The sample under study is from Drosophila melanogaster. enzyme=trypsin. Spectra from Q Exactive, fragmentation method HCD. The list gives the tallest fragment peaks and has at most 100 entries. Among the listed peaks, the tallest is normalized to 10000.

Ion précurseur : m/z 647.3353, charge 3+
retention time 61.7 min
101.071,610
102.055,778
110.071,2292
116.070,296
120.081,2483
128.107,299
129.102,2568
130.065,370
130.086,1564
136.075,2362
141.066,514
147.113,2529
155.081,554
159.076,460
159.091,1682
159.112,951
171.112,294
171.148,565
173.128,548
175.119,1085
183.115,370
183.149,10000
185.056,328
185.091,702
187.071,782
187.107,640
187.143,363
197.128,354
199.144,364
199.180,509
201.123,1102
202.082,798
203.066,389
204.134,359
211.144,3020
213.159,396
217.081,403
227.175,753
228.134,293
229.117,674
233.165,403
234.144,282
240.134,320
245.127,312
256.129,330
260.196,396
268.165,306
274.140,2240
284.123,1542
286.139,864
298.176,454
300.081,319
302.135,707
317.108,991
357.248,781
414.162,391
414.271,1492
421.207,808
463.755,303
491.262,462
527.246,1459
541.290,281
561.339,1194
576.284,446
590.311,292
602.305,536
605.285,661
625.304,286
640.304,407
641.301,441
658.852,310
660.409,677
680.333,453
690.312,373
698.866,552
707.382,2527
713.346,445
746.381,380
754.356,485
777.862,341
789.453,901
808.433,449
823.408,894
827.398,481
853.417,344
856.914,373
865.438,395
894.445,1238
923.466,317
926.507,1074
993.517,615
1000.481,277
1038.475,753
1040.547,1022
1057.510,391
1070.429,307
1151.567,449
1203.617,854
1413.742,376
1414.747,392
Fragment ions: y1 +K (147.113) | y2 +L (260.196) | y3 +P (357.248) | y4 +G (414.271) | y5 +F (561.339) | y6 +V (660.409) | y7 +E (789.453) | y8 +H (926.507) | y8^2 (463.755) | y9 +N (1040.547) | y10 +Y (1203.617) | y10^2 (602.305) | y11^2 +L (658.852) | y12 +P (1413.742) | y12^2 (707.382) | y15^2 +SND (865.438) | b2 +PI (211.144) | b3 +S (298.176) | b5 +ND (527.246) | b10^2 (576.284) | y1-H2O (129.102) | y1-NH3 (130.086) | y12-NH3^2 (698.866) | y15-NH3^2 (856.914) | a2 (183.149) | int GP (155.081) | int IS-CO (173.128) | int IS (201.123) | int SN (202.082) | int EV (229.117) | int GPL (268.165) | int SND (317.108) | int SNDP (414.162) | int PLYNH (625.304) | int PLYNHE (754.356) | imm. E (102.055) | imm. H (110.071) | imm. F (120.081) | imm. Y (136.075) | y12 M+1 (1414.747)
Shortlist:
1) PISNDPLYNHEVFGPLK, probability 99%
Calculated mass: 1938.9840 Da
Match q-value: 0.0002
Source protein: Pseudouridylate synthase RPUSD2 (RluA-2, Q9VKU8)
Protein positions: 375-391
Specificity: one end was not made by the enzyme
Order taken from the database: P1-I2, N4-D5